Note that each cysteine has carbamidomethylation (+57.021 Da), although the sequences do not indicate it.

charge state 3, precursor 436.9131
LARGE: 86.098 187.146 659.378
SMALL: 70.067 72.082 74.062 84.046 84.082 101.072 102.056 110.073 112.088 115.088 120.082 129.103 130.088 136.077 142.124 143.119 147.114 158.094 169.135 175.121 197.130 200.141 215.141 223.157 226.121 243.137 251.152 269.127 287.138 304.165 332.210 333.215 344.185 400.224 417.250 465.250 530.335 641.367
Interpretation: unidentified

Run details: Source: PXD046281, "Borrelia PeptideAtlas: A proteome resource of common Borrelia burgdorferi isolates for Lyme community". Taxonomy: Borreliella burgdorferi. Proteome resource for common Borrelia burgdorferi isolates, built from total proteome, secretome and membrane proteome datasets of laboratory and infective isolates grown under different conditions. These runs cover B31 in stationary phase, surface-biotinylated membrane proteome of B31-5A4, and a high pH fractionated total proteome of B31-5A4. Recorded for this sample: strain: B31; time: stationary phase; method: Q Exactive.